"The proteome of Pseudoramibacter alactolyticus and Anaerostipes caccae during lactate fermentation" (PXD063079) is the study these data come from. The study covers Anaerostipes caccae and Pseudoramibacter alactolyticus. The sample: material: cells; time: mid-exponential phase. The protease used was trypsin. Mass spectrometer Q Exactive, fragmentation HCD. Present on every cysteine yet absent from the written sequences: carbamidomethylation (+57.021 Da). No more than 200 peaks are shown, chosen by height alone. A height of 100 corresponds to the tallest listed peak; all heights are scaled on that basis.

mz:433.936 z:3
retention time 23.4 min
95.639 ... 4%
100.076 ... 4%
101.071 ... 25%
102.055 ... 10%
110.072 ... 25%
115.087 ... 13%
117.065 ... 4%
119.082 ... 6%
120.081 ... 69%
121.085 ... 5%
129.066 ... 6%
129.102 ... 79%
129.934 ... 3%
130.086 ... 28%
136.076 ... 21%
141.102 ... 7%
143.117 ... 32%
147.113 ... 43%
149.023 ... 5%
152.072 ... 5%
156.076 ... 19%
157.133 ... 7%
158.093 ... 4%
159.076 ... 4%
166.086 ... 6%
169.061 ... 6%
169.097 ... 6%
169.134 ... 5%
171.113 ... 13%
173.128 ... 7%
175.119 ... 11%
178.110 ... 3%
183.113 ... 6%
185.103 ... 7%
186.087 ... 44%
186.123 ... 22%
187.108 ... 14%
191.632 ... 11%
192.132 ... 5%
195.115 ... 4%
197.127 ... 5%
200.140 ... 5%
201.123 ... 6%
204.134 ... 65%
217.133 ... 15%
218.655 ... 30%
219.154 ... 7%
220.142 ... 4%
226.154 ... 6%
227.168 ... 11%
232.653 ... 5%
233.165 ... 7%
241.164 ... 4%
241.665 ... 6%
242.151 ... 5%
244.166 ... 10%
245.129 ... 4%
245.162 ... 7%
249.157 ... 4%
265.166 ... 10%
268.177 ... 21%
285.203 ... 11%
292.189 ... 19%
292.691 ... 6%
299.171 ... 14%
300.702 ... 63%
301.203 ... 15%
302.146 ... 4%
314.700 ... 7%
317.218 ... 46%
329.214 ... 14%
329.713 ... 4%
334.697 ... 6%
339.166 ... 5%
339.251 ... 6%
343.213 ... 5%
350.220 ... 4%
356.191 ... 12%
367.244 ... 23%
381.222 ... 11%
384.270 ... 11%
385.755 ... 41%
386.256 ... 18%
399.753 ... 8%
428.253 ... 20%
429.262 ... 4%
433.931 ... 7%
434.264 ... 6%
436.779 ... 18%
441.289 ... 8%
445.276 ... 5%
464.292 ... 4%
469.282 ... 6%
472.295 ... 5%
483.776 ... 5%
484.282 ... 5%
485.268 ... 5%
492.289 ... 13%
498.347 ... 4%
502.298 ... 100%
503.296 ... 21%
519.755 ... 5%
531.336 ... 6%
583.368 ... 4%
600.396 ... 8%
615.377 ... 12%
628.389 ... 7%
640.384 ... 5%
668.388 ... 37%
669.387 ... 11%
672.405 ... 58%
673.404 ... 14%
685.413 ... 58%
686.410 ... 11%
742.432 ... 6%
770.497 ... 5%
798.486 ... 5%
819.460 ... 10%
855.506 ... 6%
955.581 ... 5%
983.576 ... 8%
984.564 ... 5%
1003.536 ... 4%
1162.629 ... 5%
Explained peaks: 147.113 y1 +K, 204.134 y2 +G, 317.218 y3 +I, 445.276 y4 +Q, 502.298 y5 +G, 615.377 y6 +I, 672.405 y7 +G, 819.460 y8 +F, 285.203 b2 +KR, 384.270 b3 +V, 241.164 b4++ +P, 628.389 b5 +F, 314.700 b5++, 685.413 b6 +G, 343.213 b6++, 798.486 b7 +I, 399.753 b7++, 855.506 b8 +G, 983.576 b9 +Q, 492.289 b9++, 129.102 y1-H2O, 130.086 y1-NH3, 186.123 y2-H2O, 187.108 y2-NH3, 485.268 y5-NH3, 268.177 b2-NH3, 367.244 b3-NH3, 464.292 b4-NH3, 232.653 b4-NH3++, 668.388 b6-NH3, 334.697 b6-NH3++, 483.776 b9-NH3++, 600.396 a5, 770.497 a7, 955.581 a9, 428.253 parent-NH3+++, 433.931 parent+++, 143.117 int GI-CO, 158.093 int GQ-CO, 169.134 int VP-CO, 171.113 int GI, 186.087 int GQ, 197.127 int VP, 217.133 int PF-CO, 242.151 int QI, 245.129 int PF, 299.171 int IGQ, 356.191 int GIGQ, 101.071 Q immonium, 120.081 F immonium, 121.085 F immonium M+1, 434.264 parent+++ M+1, 484.282 b9-NH3++ M+1, 669.387 b6-NH3 M+1, 673.404 y7 M+1
Proposed peptides:
#1 KRVPFGIGQIGK, 0.99
Molecular formula: C60H102N18O14
Monoisotopic mass: 1298.7823 Da
Share of listed intensity explained: 62%
Residues the ladder does not order: K1-R2